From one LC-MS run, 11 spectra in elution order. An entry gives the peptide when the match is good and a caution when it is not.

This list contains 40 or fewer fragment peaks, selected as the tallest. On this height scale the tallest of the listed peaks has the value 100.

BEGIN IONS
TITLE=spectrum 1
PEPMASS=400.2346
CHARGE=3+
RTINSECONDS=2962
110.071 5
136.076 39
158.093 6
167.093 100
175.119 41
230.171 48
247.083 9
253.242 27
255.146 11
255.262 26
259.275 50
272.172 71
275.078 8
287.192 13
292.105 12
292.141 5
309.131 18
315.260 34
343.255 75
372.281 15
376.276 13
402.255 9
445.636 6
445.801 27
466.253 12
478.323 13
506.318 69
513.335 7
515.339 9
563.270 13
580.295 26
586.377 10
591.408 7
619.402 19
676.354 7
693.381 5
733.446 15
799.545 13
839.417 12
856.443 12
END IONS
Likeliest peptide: (+229.16)-LYTFGGRR
Match probability: 55%
Other candidates: nothing close
Peaks accounted for: immonium Y = 136.076; y1-NH3 = 158.093; y1 = 175.119; tag ion = 230.171; a1 = 315.260; b1 = 343.255; a2 = 478.323; b2 = 506.318; y6-NH3 = 676.354; y6 = 693.381; y7-NH3 = 839.417; y7 = 856.443

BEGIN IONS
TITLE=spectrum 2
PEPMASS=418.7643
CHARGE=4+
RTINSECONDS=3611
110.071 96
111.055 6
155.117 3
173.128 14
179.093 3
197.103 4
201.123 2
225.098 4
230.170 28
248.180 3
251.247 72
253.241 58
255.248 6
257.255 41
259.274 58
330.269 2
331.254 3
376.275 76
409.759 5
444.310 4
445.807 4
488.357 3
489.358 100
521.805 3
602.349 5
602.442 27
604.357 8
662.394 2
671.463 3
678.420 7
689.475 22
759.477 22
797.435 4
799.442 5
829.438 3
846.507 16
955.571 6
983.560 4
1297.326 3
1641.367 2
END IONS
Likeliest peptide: (+229.16)-K(+229.16)GDSHSLLK(+229.16)
Match probability: 98%
Other candidates: nothing close
Elemental formula: C66[13C]12H133N16[15N]3O20
Cleavages seen: 6 of 8
Source protein: Creatine kinase (MGAL_10B074657, A0A8B6CKS3)
Position in protein: 13-21
Residues whose order the peaks leave open: K1-D3
Peaks accounted for: immonium H = 110.071; internal SL-CO = 173.128; internal SH-CO = 197.103; internal SL = 201.123; internal SH = 225.098; tag ion = 230.170; y1 = 376.275; y2 = 489.358; y3 = 602.442; y4-H2O = 671.463; y4 = 689.475; b3 = 759.477; b4 = 846.507; a5 = 955.571; b5 = 983.560

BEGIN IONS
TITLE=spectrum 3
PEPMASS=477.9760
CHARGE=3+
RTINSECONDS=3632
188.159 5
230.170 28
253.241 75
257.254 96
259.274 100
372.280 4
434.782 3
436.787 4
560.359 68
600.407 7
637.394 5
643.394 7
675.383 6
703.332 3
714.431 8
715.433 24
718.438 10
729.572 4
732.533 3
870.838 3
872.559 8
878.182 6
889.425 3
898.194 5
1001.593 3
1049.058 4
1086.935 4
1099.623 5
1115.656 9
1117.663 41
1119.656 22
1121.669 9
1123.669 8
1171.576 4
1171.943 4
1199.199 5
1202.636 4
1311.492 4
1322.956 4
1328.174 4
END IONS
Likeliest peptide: not identified

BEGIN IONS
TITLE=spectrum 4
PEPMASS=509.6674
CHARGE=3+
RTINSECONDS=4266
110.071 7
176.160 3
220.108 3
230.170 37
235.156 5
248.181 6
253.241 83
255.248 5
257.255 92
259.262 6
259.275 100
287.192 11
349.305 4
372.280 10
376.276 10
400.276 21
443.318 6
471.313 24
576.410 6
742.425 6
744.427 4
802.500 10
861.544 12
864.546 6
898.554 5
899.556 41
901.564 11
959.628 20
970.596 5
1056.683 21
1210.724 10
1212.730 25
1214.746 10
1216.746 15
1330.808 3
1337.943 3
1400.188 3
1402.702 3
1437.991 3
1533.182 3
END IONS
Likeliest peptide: (+229.16)-GIAPPEK(+229.16)K(+229.16)
Match probability: 85%
Other candidates: nothing close
Elemental formula: C62[13C]12H126N13[15N]3O17
Cleavages seen: 5 of 7
Source protein: Heterogeneous nuclear ribonucleoprotein U-like protein 1 (MGAL_10B089237, A0A8B6GMB0)
Position in protein: 412-419
Residues whose order the peaks leave open: P5-K7
Peaks accounted for: tag ion = 230.170; b1 = 287.192; a2 = 372.280; y1 = 376.276; b2 = 400.276; a3 = 443.318; b3 = 471.313; y4 = 959.628; y5 = 1056.683

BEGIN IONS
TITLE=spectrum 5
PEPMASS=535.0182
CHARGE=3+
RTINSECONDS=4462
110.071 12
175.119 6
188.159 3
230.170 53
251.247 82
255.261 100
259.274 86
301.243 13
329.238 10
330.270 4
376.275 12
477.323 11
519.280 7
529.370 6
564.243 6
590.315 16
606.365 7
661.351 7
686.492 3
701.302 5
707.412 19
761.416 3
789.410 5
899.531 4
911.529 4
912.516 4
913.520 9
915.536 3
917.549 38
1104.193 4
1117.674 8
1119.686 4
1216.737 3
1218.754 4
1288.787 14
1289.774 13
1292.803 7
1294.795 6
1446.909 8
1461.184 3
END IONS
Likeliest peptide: (+229.16)-VK(+229.16)PITETK(+229.16)
Match probability: 95%
Other candidates: nothing close
Elemental formula: C65[13C]12H134N13[15N]3O19
Cleavages seen: 6 of 7
Source protein: Galectin (MGAL_10B059578, A0A8B6BXH8)
Position in protein: 101-108
Residues whose order the peaks leave open: P3-I4
Peaks accounted for: tag ion = 230.170; a1 = 301.243; b1 = 329.238; y1 = 376.275; y2 = 477.323; y3 = 606.365; b2 = 686.492; y4 = 707.412; y6-H2O = 899.531; y6 = 917.549

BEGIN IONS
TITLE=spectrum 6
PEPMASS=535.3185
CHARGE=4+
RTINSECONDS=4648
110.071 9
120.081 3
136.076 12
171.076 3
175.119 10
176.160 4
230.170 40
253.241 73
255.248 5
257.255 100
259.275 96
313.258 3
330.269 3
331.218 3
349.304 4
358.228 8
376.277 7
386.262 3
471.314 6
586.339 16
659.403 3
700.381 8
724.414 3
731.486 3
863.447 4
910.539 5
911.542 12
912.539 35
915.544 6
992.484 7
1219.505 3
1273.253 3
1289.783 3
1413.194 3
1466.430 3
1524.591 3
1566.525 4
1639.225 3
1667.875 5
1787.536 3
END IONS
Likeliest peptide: (+229.16)-QLDNYEIK(+229.16)SGK(+229.16)R
Match probability: 90%
Other candidates: nothing close
Elemental formula: C86[13C]12H163N22[15N]3O27
Cleavages seen: 7 of 11
Source protein: Heterogeneous nuclear ribonucleoprotein R (MGAL_10B033442, A0A8B6EPK5)
Position in protein: 217-228
Residues whose order the peaks leave open: I7-K11
Peaks accounted for: immonium Y = 136.076; y1 = 175.119; tag ion = 230.170; b1 = 358.228; b2 = 471.314; b3 = 586.339; y4-NH3 = 659.403; b4 = 700.381; b5 = 863.447; b6 = 992.484

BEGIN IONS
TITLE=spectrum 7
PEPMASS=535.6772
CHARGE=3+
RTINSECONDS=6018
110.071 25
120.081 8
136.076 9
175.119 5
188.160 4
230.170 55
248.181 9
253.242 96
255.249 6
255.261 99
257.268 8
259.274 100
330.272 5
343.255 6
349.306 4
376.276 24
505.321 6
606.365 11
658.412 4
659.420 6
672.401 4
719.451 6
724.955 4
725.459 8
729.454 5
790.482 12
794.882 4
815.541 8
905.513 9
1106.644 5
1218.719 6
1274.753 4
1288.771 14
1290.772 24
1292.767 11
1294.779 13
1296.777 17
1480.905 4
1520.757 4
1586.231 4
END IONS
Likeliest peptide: (+229.16)-LK(+229.16)DALTEK(+229.16)
Match probability: 90%
Other candidates: nothing close
Elemental formula: C64[13C]12H132N13[15N]3O20
Cleavages seen: 7 of 7
Residues whose order the peaks leave open: none
Peaks accounted for: tag ion = 230.170; b1 = 343.255; y1 = 376.276; y2 = 505.321; y3 = 606.365; y4 = 719.451; y5 = 790.482; b3 = 815.541; y6 = 905.513

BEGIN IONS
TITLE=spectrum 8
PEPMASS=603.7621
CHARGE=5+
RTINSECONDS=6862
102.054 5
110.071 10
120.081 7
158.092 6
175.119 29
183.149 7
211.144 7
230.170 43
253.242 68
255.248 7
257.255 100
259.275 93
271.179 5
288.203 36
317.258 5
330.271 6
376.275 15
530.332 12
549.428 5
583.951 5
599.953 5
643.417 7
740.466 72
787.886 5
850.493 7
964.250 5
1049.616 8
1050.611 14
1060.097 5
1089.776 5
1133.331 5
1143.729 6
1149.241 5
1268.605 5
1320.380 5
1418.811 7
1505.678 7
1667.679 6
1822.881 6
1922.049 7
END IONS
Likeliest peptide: (+229.16)-QK(+229.16)K(+229.16)EDWESQAK(+229.16)PIIELR
Match probability: 90%
Other candidates: nothing close
Elemental formula: C125[13C]16H232N30[15N]4O37
Cleavages seen: 5 of 16
Source protein: Engulfment and cell motility protein 1 (MGAL_10B041568, A0A8B6HTE6)
Position in protein: 537-553
Residues whose order the peaks leave open: Q1-K11, I14-E15
Peaks accounted for: immonium E = 102.054; y1-NH3 = 158.092; y1 = 175.119; tag ion = 230.170; y2-NH3 = 271.179; y2 = 288.203; y4 = 530.332; y5 = 643.417; y6 = 740.466

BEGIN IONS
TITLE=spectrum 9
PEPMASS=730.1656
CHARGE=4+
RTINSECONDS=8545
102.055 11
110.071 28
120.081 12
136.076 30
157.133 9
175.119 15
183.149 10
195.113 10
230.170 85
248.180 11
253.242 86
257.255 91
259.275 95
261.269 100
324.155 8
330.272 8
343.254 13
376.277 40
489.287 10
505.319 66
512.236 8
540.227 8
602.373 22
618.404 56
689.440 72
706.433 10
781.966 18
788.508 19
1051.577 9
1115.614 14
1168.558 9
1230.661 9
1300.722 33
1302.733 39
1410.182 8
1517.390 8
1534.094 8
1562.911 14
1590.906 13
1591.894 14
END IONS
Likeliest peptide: (+229.16)-K(+229.16)MFPRPEFVPPESEVALEK(+229.16)
Match probability: 90%
Other candidates: nothing close
Elemental formula: C127[13C]12H220N27[15N]3O35S
Cleavages seen: 6 of 18
Residues whose order the peaks leave open: K1-V9, P10-E14
Peaks accounted for: immonium E = 102.055; immonium F = 120.081; tag ion = 230.170; internal PPE = 324.155; y1 = 376.277; y2 = 505.319; internal PPESE = 540.227; y3 = 618.404; y4 = 689.440; y5 = 788.508; y8-H2O = 1115.614; b9 = 1590.906

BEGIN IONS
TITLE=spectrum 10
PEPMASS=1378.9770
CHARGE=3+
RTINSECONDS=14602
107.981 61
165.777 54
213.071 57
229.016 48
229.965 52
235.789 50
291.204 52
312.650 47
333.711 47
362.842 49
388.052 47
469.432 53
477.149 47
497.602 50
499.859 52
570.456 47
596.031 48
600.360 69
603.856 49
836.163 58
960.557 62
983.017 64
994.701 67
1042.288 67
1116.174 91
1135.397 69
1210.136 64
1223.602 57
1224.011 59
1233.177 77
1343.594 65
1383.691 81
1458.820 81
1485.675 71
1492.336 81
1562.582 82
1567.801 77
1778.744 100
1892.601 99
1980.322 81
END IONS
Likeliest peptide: no confident match

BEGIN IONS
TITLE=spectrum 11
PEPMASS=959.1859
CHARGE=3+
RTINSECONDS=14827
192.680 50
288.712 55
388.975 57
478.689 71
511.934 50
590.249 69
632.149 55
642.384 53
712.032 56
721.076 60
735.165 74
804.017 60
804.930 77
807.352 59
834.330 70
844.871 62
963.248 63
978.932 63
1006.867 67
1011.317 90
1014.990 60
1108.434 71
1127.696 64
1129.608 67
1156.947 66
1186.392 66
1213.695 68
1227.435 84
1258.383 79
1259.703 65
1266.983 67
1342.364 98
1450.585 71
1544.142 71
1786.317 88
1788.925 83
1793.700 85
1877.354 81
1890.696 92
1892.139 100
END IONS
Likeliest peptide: none found

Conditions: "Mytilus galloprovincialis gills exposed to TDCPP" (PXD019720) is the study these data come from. The sample analysed here came from Mytilus galloprovincialis. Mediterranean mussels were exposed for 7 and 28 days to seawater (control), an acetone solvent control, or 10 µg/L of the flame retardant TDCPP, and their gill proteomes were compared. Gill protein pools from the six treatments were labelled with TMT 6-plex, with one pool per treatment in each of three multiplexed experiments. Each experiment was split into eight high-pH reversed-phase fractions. Sample details: run type: fraction series; material: gills; mixed conditions: control, solvent control (acetone) and TDCPP 10 µg/L at 7 and 28 days; extract: high pH reversed-phase peptide fraction; fraction: fraction 6. Peptides were generated by digestion with trypsin. Which instrument? LTQ Orbitrap Elite.